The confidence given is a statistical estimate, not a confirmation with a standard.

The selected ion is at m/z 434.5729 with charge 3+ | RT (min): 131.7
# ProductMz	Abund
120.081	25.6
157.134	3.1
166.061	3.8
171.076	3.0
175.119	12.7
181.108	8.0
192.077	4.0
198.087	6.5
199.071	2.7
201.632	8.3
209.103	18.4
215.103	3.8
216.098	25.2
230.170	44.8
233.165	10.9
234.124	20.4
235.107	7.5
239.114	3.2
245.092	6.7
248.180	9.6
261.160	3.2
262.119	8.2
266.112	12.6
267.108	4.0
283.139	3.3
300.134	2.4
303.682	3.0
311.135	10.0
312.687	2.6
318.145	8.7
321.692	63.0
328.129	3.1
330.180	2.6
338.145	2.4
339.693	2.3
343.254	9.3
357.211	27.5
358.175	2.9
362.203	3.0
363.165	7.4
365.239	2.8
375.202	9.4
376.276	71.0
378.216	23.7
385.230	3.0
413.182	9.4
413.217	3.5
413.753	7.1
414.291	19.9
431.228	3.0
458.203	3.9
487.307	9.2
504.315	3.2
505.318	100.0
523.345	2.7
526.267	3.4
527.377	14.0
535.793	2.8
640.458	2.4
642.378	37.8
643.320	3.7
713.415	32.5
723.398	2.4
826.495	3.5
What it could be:
  [Acetyl]-ATNFLAHEK[TMT6plex] (confidence 99%)
Mods: acetylation on the N-terminus and a TMT 6/10/11-plex tag on K9
Monoisotopic mass: 1300.6978 Da
Mass error: -0.7 ppm
Share of listed intensity explained: 73%
Protein: Elongation factor 1-delta (EEF1D, P29692)
Protein positions: 2-10
Species: Homo sapiens
Peaks accounted for: 376.28: y(1) | 505.32: y(2) | 642.38: y(3) | 321.69: y(3)^2 | 713.42: y(4) | 357.21: y(4)^2 | 826.50: y(5) | 413.75: y(5)^2 | 215.10: b(2) | 487.31: y(2)-H2O | 312.69: y(3)-H2O^2 | 535.79: y(7)-NH3^2 | 311.14: b(3)-H2O | 458.20: b(4)-H2O | 181.11: int AH-CO | 198.09: int TN-H2O | 209.10: int AH | 216.10: int TN | 233.17: int FL-CO | 234.12: int NF-CO | 239.11: int HE-CO | 261.16: int FL | 262.12: int NF | 267.11: int HE | 338.15: int AHE | 363.17: int TNF | 375.20: int NFL | 120.08: imm(F) | 230.17: whole tag

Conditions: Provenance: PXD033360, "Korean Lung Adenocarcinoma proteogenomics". Material from Homo sapiens was analysed. Experimental condition: material: lung tissue; clinical group: never-smoker lung adenocarcinoma without EGFR or ALK alteration; extract: tryptic peptides, high-pH reversed-phase fraction, global proteome; fraction: 9. The sample was digested using trypsin. Instrument used: Q Exactive. Fragmentation used: HCD.